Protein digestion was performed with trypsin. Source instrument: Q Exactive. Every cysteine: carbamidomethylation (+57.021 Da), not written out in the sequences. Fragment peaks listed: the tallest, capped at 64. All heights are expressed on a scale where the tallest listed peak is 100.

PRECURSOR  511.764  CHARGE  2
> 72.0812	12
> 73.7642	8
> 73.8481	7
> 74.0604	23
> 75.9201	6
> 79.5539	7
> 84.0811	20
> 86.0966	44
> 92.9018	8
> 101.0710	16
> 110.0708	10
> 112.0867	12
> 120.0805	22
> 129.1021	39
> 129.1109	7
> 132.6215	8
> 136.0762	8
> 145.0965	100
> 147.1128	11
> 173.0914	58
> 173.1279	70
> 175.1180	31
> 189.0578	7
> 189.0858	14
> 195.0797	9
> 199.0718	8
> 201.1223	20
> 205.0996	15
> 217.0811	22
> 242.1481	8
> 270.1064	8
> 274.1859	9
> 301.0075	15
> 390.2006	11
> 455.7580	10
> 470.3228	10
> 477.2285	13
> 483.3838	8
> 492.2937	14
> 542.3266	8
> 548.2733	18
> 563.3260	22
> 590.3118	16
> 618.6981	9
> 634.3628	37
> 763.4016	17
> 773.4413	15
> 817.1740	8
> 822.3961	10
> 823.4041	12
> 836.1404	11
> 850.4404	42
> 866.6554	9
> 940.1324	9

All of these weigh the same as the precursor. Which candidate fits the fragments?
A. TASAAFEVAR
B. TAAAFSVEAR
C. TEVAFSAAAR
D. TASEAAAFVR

D fits best.

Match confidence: near certain, 99%
Assigned peaks: 72.0812 immonium V | 74.0604 a1 | 112.0867 immonium R-17 | 120.0805 immonium F | 145.0965 a2 | 173.0914 b2 | 175.1180 y1 | 189.0858 internal SE-28 | 199.0718 internal SE-18 | 217.0811 internal SE | 274.1859 y2 | 492.2937 y4 | 563.3260 y5 | 634.3628 y6 | 763.4016 y7 | 850.4404 y8